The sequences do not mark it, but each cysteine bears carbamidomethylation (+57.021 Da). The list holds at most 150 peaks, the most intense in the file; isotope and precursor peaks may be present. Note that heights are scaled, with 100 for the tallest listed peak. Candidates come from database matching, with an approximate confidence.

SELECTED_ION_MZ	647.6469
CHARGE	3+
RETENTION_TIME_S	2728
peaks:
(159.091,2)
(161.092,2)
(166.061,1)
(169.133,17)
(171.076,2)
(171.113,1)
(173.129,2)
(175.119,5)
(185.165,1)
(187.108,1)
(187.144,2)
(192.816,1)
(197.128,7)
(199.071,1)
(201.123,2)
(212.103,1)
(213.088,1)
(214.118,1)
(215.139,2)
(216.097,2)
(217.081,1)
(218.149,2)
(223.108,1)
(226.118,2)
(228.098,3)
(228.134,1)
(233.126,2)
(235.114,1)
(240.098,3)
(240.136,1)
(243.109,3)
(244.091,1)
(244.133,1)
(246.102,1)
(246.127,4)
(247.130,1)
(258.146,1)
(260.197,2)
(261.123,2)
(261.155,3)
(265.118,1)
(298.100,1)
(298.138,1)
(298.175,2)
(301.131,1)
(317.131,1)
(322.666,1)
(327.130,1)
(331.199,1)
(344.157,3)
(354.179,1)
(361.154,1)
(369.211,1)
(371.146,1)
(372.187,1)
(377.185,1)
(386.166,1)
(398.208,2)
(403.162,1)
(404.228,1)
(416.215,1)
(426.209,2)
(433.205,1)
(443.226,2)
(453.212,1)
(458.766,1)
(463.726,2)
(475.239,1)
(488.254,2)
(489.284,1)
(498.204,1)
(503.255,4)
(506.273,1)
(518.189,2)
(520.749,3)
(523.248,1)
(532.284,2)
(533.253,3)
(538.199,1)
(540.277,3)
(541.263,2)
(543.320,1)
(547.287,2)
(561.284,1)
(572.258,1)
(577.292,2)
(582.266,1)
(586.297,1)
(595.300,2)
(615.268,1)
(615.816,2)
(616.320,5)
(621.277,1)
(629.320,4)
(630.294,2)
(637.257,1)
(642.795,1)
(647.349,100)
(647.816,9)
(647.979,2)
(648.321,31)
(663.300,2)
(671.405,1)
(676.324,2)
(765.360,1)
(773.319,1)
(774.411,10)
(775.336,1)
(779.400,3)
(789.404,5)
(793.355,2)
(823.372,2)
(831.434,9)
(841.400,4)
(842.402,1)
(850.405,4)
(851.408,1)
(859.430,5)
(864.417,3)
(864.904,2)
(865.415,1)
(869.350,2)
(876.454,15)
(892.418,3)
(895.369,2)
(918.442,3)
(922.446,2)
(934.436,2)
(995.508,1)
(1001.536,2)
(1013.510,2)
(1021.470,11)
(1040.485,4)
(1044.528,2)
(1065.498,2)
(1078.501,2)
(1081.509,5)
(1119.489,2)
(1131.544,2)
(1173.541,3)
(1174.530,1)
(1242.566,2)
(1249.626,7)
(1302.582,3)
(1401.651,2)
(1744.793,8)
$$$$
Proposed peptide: PVTNQVECHPYLNQNK [firm, 99%]
Mods: only the fixed ones | Formula: C83H129N25O27S | Calculated monoisotopic mass: 1939.9210 Da | Intensity explained: 19% | Bond coverage: 13 of 15 | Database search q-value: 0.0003 | Protein: NADP-dependent oxidoreductase domain-containing protein (g.15371, A0A1B6GJ45) | Residues: 246-261 | Residues the ladder does not order: N13-Q14, N15-K16
Peak labels: y(2) (261.155); y(4) (503.255); y(6) (779.400); y(7) (876.454); y(8) (1013.510); y(9) (1173.541); y(10) (1302.582); y(11) (1401.651); y(12)++ (765.360); y(14) (1744.793); y(15)++ (922.446); b(2) (197.128); b(3) (298.175); b(5) (540.277); b(11)++ (663.300); y(2)-NH3 (244.133); y(3)-NH3 (372.187); y(7)-NH3 (859.430); y(10)-H2O++ (642.795); b(5)-NH3 (523.248); a(2) (169.133); internal-TNQ (344.157); internal-VTNQ (443.226)

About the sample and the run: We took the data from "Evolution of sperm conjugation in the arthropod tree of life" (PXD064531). Recorded for this sample: organism: Cuerna striata; material: spermatostyles (pooled from several males); extract: SDS-PAGE gel slice, in-gel tryptic digest; fraction: gel slice 4. For digestion, trypsin was used. Tandem mass spectra were obtained on Orbitrap Fusion Lumos.